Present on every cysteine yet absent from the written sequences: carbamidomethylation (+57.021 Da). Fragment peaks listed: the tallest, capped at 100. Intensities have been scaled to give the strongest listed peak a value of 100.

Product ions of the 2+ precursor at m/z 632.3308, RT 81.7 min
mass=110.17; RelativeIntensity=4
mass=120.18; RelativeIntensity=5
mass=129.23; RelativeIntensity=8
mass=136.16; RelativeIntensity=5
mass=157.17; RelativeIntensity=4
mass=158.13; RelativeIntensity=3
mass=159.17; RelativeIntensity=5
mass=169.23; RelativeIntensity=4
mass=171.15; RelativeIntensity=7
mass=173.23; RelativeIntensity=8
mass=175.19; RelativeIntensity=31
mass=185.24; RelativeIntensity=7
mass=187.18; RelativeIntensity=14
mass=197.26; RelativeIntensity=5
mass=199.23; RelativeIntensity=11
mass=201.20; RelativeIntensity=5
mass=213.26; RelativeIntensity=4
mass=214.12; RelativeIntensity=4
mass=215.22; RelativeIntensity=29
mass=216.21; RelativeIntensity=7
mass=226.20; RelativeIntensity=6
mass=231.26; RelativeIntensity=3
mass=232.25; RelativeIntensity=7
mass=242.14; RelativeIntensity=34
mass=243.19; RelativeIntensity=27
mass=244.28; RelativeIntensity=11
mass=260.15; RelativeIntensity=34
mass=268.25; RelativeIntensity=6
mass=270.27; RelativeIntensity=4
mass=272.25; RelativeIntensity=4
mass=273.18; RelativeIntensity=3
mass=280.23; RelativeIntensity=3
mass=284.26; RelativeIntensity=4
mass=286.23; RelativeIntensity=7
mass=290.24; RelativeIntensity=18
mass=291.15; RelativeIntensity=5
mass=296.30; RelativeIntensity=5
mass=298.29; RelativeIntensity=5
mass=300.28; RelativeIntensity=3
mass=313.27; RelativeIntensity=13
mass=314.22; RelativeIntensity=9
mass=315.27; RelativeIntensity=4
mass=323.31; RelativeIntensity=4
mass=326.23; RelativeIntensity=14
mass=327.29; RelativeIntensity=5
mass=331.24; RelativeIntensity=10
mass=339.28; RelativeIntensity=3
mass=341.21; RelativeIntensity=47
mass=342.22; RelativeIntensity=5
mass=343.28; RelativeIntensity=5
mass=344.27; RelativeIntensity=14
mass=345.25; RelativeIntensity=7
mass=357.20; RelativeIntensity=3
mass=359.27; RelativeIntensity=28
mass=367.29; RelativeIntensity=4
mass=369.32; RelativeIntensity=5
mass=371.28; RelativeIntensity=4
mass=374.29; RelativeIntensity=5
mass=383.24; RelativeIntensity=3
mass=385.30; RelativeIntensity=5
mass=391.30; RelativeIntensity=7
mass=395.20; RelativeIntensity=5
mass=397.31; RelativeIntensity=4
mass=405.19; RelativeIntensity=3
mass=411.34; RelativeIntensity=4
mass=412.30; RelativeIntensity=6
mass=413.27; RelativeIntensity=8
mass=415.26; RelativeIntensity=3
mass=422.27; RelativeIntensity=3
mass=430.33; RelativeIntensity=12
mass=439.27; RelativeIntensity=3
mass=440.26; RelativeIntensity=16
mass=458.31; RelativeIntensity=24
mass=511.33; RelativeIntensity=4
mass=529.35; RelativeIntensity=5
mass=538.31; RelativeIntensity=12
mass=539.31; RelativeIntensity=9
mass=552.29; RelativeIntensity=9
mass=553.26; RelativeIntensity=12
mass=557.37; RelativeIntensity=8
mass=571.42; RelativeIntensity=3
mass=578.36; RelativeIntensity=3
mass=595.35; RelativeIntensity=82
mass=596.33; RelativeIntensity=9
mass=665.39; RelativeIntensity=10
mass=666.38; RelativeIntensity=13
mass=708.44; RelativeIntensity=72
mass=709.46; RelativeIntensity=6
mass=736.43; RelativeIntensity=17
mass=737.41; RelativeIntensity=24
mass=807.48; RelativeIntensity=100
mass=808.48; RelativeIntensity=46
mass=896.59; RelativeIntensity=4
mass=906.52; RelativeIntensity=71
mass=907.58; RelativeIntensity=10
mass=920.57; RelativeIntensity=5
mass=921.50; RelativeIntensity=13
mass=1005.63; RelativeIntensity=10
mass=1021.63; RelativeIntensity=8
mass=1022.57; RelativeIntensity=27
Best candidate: LETLAALFDDR (confidence 99%)
Modified residues: none | Calculated mass: 1262.6507 Da | Precursor mass error: -2.9 ppm | Bonds covered: 9 of 10 | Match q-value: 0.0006
Labelled peaks: 807.48 y7, 808.48 y7 isotope, 175.19 y1, 215.22 a2, 243.19 b2, 290.24 y2, 736.43 y6, 440.26 b4-NH3, 344.27 b3, 326.23 b3-H2O, 665.39 y5, 552.29 y4, 1021.63 y9, 920.57 y8, 120.18 immonium F, 157.17 y1-H2O, 272.25 y2-H2O, 405.19 y3, 571.42 a6, 439.27 b4-H2O

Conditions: Species sampled: Salmonella phage SPN3US. Sample conditions: material: cells; medium: M9CA medium with glucose. The protease used was trypsin. The spectra were recorded on Orbitrap Fusion Lumos. MS2 resolution: low (0.5 m/z tolerance).